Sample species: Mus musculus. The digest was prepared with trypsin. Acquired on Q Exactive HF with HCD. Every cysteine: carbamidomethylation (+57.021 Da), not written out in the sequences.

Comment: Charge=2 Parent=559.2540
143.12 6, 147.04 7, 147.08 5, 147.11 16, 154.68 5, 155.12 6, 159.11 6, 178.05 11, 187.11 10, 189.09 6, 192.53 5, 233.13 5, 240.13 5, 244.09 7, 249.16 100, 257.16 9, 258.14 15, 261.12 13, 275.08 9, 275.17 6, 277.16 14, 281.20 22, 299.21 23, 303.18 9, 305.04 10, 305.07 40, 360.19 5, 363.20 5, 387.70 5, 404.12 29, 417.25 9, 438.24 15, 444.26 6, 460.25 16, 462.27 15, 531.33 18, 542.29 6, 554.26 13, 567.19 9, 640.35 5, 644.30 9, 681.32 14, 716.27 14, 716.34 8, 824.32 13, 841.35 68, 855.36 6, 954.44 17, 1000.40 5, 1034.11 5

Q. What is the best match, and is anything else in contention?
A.
1. YLCNEYQK | 99%

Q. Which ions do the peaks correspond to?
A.
a2 249.16
y6 841.35
internal CNE 404.12
y7 954.44
y1 147.11
y2-NH3 258.14
y3 438.24
y5 681.32
b2 277.16
y6-NH3 824.32
y2-H2O 257.16
internal CNEY 567.19
internal CN 275.08
internal NE 244.09
y2 275.17

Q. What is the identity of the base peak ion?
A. The signal at m/z 249.16 is annotated a2: the first 2 residues (YL), charge 1+, minus CO.

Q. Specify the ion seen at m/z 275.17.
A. m/z 275.17 is labelled y2, which refers to the last 2 residues (QK), charge 1+.

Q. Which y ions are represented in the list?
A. y1, y2, y3, y5, y6 and y7.